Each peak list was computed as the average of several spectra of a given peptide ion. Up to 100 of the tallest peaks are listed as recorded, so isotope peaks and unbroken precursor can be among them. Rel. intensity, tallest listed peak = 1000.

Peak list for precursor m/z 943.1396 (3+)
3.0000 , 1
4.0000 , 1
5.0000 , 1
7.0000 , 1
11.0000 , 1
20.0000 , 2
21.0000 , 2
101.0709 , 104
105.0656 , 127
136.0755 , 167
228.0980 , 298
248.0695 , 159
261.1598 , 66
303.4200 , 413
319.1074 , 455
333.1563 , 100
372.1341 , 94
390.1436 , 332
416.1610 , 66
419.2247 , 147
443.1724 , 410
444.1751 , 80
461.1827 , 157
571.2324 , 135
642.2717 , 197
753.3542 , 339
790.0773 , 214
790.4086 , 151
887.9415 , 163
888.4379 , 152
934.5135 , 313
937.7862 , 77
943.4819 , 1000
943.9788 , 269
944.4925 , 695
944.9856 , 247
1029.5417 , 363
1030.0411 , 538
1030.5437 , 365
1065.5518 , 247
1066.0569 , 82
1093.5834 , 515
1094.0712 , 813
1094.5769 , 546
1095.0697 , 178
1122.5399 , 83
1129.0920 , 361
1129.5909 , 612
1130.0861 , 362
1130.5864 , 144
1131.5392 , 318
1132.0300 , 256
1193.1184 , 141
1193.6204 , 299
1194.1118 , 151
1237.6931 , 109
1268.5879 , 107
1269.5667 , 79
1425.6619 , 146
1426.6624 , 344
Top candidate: C[+39.9949]WIQAGAGIIAQSTPERELTETREK
Reliability: 60%
Not ruled out: another sequence or form (confidence 40%)
Assigned peaks:
101.0709 imm(Q)
443.1724 b3
444.1751 b3 13C
571.2324 b4
642.2717 b5
887.9415 y15^2
888.4379 y15^2 13C
1029.5417 y18^2
1030.0411 y18^2 13C
1030.5437 y18^2 13C2
1093.5834 y20^2
1094.0712 y20^2 13C
1094.5769 y20^2 13C2
1095.0697 y20^2 13C3
1129.0920 y21^2
1129.5909 y21^2 13C
1130.0861 y21^2 13C2
1130.5864 y21^2 13C3
1193.1184 y22^2
1193.6204 y22^2 13C
1194.1118 y22^2 13C2

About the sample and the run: Taxon: Escherichia coli. Acquired with HCD fragmentation.